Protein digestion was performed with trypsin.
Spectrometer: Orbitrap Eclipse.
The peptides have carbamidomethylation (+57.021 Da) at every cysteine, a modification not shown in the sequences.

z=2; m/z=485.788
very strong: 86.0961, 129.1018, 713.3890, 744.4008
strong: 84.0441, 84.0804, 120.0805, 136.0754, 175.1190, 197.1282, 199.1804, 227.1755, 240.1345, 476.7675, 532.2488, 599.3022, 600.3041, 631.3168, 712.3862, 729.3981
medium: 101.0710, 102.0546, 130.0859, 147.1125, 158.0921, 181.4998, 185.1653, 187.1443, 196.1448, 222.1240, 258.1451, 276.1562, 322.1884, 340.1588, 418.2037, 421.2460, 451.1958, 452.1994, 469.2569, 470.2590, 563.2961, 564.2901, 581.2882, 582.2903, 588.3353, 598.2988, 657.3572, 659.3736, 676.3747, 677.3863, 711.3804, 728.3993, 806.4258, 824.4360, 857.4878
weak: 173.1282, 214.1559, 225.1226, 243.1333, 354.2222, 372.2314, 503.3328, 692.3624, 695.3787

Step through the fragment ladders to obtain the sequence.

Precursor m/z 485.788, charge 2+, neutral mass 969.561 Da.

y fragments, read from the C-terminus, starting with one water and one proton (19.018):
y1 175.1190: +156.1012 = R
y? 418.2037: +243.0847 = maybe D + Q, or E + N, or G + W; order not shown
y? 532.2488: +114.0451 = N
y? 631.3168: +99.0680 = V
y? 744.4008: +113.0840 = L/I
y? 857.4878: +113.0870 = L/I
From the last y ion to the intact peptide (MH+): 113.08 = L/I

Reading, N- to C-terminus: LLLVN<gap 243.0847>R (unresolved stretches are given as masses). Mass does not tell L from I, so L stands for either.

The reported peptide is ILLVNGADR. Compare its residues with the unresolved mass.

GAD weighs 243.086, for the gap of 243.0847.
Whole peptide: calculated 969.561 Da, measured 969.561.

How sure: very strong
Ion assignments: 175.12 -> y1 | 418.20 -> y4 | 532.25 -> y5 | 631.32 -> y6 | 744.40 -> y7 | 857.49 -> y8 | 227.18 -> b2 | 158.09 -> y1-17 | 199.18 -> a2 | 86.10 -> immonium L/I